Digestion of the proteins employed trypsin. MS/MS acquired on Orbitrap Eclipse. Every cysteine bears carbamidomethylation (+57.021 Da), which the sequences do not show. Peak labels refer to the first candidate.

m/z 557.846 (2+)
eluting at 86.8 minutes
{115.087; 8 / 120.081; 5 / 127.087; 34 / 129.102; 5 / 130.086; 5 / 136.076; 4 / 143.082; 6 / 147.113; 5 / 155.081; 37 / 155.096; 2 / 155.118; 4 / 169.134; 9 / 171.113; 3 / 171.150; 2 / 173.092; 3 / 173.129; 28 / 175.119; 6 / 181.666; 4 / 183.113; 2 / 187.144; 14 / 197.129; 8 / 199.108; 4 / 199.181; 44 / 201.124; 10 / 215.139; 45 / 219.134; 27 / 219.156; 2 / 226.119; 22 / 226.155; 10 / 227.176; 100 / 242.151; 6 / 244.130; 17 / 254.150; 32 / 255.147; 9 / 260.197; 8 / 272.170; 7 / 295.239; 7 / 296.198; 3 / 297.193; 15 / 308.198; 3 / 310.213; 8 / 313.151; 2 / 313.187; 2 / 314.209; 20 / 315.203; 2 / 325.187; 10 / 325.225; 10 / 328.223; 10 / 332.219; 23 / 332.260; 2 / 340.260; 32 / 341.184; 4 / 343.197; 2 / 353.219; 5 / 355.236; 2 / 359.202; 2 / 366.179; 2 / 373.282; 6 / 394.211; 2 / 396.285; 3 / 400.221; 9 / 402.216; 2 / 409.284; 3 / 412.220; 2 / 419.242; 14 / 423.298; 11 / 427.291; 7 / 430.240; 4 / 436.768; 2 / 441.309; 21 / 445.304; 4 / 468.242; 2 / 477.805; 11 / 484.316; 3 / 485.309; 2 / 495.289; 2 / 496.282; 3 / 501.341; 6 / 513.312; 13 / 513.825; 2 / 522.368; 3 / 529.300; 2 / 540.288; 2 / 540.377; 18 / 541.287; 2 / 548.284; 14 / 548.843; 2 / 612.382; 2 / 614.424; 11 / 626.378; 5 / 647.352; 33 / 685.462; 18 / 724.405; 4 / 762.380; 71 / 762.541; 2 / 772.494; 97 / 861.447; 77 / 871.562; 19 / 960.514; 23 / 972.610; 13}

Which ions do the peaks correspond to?
772.49: y7+
226.12: b3-H2O+
871.56: y8+
685.46: y6+
244.13: b3+
972.61: y9+
477.81: y9-H2O++
614.42: y5+
325.19: b4-H2O+
400.22: internal-SALQ
115.09: a2+
260.20: y2+
501.34: y4+
373.28: y3+
143.08: b2+
147.11: y1+
129.10: y1-H2O+
130.09: y1-NH3+
724.41: b8-H2O+
484.32: y4-NH3+
313.19: internal-ALQ
412.22: b5-H2O+
548.84: p-H2O++
315.20: a4+
355.24: internal-LQI
343.20: b4+

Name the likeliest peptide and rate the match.
AATVSALQILK (99%)

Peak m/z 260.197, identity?
The ion observed at m/z 260.197 is y2+. It represents the last 2 residues (LK), charge 1+.